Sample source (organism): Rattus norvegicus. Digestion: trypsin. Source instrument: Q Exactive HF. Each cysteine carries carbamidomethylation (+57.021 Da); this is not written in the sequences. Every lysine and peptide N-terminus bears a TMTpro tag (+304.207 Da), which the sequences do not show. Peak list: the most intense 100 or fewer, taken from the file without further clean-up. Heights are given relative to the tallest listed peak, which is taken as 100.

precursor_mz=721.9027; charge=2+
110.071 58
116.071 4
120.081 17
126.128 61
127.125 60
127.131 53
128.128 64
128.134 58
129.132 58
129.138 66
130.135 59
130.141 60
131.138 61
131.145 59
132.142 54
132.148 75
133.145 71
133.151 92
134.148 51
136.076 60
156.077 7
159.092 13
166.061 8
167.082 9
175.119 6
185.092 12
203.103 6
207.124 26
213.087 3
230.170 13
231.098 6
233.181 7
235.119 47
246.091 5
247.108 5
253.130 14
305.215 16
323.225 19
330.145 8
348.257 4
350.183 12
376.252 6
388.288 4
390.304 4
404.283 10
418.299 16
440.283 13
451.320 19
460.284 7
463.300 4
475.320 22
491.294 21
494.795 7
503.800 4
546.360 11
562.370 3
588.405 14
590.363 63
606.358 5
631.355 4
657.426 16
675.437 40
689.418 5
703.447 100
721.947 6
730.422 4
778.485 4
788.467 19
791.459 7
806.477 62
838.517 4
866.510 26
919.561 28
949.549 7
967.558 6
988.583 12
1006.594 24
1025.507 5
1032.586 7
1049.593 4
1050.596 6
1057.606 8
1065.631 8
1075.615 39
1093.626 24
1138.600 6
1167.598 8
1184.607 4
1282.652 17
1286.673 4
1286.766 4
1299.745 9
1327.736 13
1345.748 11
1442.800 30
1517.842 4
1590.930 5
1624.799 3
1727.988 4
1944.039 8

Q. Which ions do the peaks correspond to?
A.
mz,ion
116.071,y(1) +P
253.130,y(2) +H
350.183,y(3) +P
1025.507,y(10)
418.299,b(1) +L
475.320,b(2) +G
588.405,b(3) +L
675.437,b(4) +S
806.477,b(5) +M
919.561,b(6) +L
1006.594,b(7) +S
1093.626,b(8) +S
1327.736,b(10) +PH
235.119,y(2)-H2O
657.426,b(4)-H2O
788.467,b(5)-H2O
988.583,b(7)-H2O
1075.615,b(8)-H2O
390.304,a(1)
778.485,a(5)
1065.631,a(8)
1299.745,a(10)
1442.800,precursor
110.071,immonium H
305.215,cleaved tag
126.128,reporter
127.125,reporter
127.131,reporter
128.128,reporter
128.134,reporter
129.132,reporter
129.138,reporter
130.135,reporter
130.141,reporter
131.138,reporter
131.145,reporter
132.142,reporter
132.148,reporter
133.145,reporter
133.151,reporter
134.148,reporter

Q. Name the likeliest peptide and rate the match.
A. {"LGLSMLSSPHP": "99%"}

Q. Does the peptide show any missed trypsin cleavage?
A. No missed cleavages.

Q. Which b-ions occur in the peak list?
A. b1, b2, b3, b4, b5, b6, b7, b8 and b10.

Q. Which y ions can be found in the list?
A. y1, y2, y3 and y10.

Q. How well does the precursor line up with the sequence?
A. The calculated value is m/z 721.9035, and the resulting error is -1.1 ppm.